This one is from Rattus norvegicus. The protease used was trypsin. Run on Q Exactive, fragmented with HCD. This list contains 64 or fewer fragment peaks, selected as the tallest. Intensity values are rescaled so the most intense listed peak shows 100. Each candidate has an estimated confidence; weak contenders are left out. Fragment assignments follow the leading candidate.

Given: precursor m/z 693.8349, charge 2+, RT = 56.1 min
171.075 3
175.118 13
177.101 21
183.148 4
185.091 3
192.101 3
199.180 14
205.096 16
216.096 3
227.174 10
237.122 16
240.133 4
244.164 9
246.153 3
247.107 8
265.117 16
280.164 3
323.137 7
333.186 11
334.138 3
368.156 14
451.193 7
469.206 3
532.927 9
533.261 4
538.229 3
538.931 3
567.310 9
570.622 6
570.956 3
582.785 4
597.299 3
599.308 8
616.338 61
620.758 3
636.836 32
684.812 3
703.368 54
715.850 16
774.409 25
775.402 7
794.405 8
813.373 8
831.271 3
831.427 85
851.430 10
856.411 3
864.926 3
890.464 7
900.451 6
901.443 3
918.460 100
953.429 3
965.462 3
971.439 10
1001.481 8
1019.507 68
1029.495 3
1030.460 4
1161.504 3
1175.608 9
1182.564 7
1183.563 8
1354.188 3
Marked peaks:
y1: 175.118
a2: 177.101
int SP: 185.091
b2: 205.096
int SGA: 216.096
int YT-CO: 237.122
y2: 246.153
int YT-H2O: 247.107
int YT: 265.117
y3: 333.186
b3: 368.156
b4-H2O: 451.193
b4: 469.206
b5-H2O: 538.229
y12-H2O^2: 582.785
y6-NH3: 599.308
y6: 616.338
y7: 703.368
y8: 774.409
y9: 831.427
y10-H2O: 900.451
y10: 918.460
y11: 1019.507
y12: 1182.564
y12 isotope: 1183.563
Shortlist:
  GFYTSGASPSVSAR 99%
Formula: C60H91N17O21
Precursor mass error: -1.7 ppm
Backbone bonds with an ion: 10 of 13
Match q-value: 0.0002
Species: Rattus norvegicus
Neutral mass: 1385.655 Da
Residues whose order the peaks leave open: G1-F2, P9-V11